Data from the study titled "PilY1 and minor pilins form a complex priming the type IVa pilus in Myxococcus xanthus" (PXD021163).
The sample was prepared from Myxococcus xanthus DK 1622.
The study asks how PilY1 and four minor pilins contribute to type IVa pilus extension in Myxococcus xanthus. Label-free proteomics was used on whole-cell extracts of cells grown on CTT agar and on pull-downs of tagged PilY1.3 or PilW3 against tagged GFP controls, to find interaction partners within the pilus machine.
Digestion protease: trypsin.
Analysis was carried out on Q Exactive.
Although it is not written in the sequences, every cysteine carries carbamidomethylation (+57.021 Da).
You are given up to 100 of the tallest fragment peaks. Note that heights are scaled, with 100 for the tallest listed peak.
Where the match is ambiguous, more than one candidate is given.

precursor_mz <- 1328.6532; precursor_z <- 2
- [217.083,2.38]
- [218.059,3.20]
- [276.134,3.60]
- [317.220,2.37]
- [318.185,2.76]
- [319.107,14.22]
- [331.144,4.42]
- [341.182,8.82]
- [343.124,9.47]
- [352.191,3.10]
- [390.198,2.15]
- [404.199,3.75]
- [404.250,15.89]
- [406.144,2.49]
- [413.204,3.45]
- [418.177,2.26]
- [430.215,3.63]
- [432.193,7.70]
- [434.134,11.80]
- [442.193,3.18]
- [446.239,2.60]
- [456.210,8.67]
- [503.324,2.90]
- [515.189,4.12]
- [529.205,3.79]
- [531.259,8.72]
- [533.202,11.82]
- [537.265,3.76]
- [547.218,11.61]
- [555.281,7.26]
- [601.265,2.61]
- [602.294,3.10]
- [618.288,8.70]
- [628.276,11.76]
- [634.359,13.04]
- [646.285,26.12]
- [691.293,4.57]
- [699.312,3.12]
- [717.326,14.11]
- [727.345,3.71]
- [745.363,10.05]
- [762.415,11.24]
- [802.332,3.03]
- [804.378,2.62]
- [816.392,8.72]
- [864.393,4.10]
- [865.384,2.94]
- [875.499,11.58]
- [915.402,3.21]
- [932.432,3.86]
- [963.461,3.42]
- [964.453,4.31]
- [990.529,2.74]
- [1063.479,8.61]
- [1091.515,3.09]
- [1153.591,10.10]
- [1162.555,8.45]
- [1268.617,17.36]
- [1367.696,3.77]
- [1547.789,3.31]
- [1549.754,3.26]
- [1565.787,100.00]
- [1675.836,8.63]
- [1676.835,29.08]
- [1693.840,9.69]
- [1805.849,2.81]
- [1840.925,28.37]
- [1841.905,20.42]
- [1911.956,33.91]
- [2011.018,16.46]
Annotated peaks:
ion	m/z
y3 +GIK	317.220
y4 +S	404.250
y5 +V	503.324
y6 +M	634.359
y7 +Q	762.415
y8 +I	875.499
y9 +D	990.529
y10 +Y	1153.591
y11 +D	1268.617
y12 +V	1367.696
y14 +PT	1565.787
y15 +Q	1693.840
y16 +F	1840.925
y17 +A	1911.956
y18 +V	2011.018
b5	533.202
b6 +I	646.285
b7 +V	745.363
b8 +A	816.392
b9 +F	963.461
b10 +Q	1091.515
y14-H2O	1547.789
y15-H2O	1675.836
y15-NH3	1676.835
y21-NH3++	1162.555
b5-H2O	515.189
b6-H2O	628.276
b7-H2O	727.345
a6	618.288
DT internal	217.083
GC internal	218.059
FQ internal	276.134
TGC internal	319.107
GCI internal	331.144
PTVD internal	413.204
GCIV internal	430.215
TGCI internal	432.193
DTGC internal	434.134
VAFQ internal	446.239
PTVDYD internal	691.293
Putative peptide: VDTGCIVAFQPTVDYDIQMVSGIK - 99%
Precursor error: -0.2 ppm; Intensity explained: 75%; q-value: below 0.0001; Protein's organism: Myxococcus xanthus; Residues the ladder does not order: V1-C5, P11-T12, G22-K24